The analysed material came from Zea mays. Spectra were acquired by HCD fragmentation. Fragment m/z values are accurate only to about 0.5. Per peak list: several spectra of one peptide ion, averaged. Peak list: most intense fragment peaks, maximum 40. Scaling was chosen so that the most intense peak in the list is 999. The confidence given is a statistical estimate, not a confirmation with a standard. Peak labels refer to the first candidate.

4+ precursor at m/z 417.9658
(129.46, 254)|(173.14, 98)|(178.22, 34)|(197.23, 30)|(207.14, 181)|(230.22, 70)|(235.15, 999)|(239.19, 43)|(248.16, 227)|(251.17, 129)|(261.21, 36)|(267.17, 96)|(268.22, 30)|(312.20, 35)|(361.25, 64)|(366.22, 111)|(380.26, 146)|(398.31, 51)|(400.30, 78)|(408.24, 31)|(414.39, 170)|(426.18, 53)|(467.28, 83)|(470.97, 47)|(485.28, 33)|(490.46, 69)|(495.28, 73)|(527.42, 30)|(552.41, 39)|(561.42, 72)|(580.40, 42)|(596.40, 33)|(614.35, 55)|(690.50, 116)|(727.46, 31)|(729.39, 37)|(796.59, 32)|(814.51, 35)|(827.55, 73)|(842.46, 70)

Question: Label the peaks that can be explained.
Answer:
- 207.14: a2
- 230.22: y2-H2O
- 235.15: b2
- 248.16: y2 or b4 2+
- 361.25: y3
- 366.22: b3
- 414.39: y7 2+
- 467.28: a4
- 470.97: y8 2+
- 490.46: b8 2+
- 495.28: b4
- 561.42: y5
- 690.50: y6
- 729.39: b6
- 827.55: y7
- 842.46: b7

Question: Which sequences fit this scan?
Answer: PHMESFLHEISLTK (0.99)

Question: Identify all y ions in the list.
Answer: y3, y5, y6, y7 and y8.

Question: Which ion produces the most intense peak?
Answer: m/z 235.15: b2, the first 2 residues (PH), charge 1+.

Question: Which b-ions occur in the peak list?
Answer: b2, b3, b4, b6, b7 and b8.